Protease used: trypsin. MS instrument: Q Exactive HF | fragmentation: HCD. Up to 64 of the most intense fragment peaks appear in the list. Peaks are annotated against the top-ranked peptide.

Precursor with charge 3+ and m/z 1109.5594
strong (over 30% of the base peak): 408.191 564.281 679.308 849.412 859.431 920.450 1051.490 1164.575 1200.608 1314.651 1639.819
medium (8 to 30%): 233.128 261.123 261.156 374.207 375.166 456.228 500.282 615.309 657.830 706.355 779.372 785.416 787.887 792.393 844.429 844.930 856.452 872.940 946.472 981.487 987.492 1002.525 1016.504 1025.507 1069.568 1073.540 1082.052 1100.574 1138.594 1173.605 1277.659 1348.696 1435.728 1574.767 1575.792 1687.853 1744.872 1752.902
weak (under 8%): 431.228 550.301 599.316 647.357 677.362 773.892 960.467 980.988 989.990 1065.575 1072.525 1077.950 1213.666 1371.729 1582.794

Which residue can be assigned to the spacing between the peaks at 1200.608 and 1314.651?
Difference 114.043, in line with asparagine (N) (residue mass 114.043).

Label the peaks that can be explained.
233.128 PY-CO internal | 261.123 PY internal | 261.156 y2 | 374.207 PYL internal | 375.166 NPY internal | 408.191 y3 | 431.228 PYLG internal | 456.228 PLMN internal | 500.282 b4 | 564.281 y5 | 615.309 y6-CH4SO | 647.357 b5 | 657.830 b11++ | 679.308 y6 | 706.355 b12++ | 779.372 b13-NH3++ | 785.416 y8-CH4SO | 787.887 b13++ | 792.393 y7 | 844.429 b14++ | 844.930 b14++ isotope | 849.412 y8 | 856.452 y9-CH4SO | 859.431 b7 | 872.940 b15++ | 920.450 y9 | 946.472 b16++ | 980.988 b17-H2O++ | 981.487 b17-H2O++ isotope | 987.492 y10-CH4SO | 989.990 b17++ | 1016.504 b18-H2O++ | 1025.507 b18++ | 1051.490 y10 | 1069.568 b9 | 1073.540 b19-NH3++ | 1082.052 b19++ | 1100.574 y11-CH4SO | 1138.594 b20++ | 1164.575 y11 | 1200.608 b10 | 1213.666 y12-CH4SO | 1277.659 y12 | 1314.651 b11 | 1348.696 y13 | 1371.729 y14-CH4SO | 1435.728 y14 | 1574.767 b13 | 1582.794 y15 | 1639.819 y16 | 1687.853 b14 | 1744.872 b15 | 1752.902 y17

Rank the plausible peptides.
IETRFPDPLMNPYLGFSALLMAGLDGVM[Oxidation]NK (confidence 0.99)

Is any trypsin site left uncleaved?
No cut occurred after R4, so the count is 1.